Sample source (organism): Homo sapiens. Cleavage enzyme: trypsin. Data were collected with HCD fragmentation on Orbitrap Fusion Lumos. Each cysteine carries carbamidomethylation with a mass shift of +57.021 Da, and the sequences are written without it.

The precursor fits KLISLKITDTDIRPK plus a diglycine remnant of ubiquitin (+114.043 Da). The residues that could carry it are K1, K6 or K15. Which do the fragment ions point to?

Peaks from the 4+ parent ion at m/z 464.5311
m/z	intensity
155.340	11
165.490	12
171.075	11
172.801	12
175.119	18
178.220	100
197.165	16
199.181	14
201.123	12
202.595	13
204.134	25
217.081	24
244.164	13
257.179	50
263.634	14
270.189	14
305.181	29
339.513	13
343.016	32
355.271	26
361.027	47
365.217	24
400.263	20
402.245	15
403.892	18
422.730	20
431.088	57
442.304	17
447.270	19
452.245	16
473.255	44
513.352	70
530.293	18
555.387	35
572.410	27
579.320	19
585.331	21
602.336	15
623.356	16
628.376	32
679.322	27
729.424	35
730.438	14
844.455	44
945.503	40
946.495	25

K6, not K1, is consistent with b(3) at 355.271, b(4) at 442.304 and b(5) at 555.387. The signal assigned to y(4)++ at 257.179, y(4) at 513.352 and y(7) at 844.455 is compatible with K6 and not with K15. Assigned site K6: KLISLK[+114.0429]ITDTDIRPK.

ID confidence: 99%
Peak annotations: 513.352 y(4) | 257.179 y(4)++ | 844.455 y(7) | 473.255 y(8)++ | 945.503 y(8) | 555.387 b(5) | 729.424 y(6) | 628.376 y(5) | 355.271 b(3) | 365.217 y(6)++ | 422.730 y(7)++ | 400.263 y(3) | 442.304 b(4) | 244.164 y(2)